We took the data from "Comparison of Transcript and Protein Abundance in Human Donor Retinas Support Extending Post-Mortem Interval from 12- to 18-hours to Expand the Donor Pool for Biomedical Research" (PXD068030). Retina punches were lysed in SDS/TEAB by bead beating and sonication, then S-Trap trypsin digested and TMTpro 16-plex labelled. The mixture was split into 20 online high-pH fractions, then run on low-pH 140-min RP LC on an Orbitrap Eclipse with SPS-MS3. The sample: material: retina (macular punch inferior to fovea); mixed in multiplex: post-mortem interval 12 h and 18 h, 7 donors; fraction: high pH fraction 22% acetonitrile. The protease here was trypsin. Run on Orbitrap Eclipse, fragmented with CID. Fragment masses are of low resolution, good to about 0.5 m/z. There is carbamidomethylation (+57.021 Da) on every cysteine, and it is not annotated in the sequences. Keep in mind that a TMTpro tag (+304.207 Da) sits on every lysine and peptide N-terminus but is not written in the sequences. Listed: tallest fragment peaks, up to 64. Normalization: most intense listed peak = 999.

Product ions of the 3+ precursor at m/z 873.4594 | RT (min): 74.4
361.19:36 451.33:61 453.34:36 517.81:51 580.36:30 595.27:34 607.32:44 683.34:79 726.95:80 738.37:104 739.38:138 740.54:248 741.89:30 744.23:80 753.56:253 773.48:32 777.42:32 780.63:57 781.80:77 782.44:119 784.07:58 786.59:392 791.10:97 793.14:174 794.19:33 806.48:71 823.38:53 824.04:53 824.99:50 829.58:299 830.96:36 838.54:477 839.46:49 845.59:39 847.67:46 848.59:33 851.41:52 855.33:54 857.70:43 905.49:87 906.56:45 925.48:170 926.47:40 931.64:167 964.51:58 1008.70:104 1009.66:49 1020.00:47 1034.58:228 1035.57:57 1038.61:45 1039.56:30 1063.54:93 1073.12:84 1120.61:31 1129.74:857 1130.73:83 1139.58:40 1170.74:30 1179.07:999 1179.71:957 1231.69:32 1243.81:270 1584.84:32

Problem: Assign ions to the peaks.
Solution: 361.19 (y3 +VEN), 739.38 (y6 +HQL), 838.54 (y7 +V), 925.48 (y8 +S), 1038.61 (y9 +L), 1139.58 (y10 +T), 744.23 (y13²⁺ +YNA), 1584.84 (y14 +P), 793.14 (y14²⁺), 857.70 (y15²⁺ +E), 806.48 (b5), 905.49 (b6 +V), 1034.58 (b7 +E), 740.54 (b11²⁺), 791.10 (b12²⁺ +T), 847.67 (b13²⁺ +L), 1073.12 (b17²⁺), 1129.74 (b18²⁺ +L), 1179.07 (b19²⁺ +V), 1243.81 (b20²⁺ +E), 931.64 (b15-H2O²⁺), 1120.61 (b18-H2O²⁺), 839.46 (y7+i), 906.56 (b6+i), 926.47 (y8+i), 1035.57 (b7+i), 1039.56 (y9+i)

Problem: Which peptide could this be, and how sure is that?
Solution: {"VSDTVVEPYNATLSVHQLVEN": "confident"}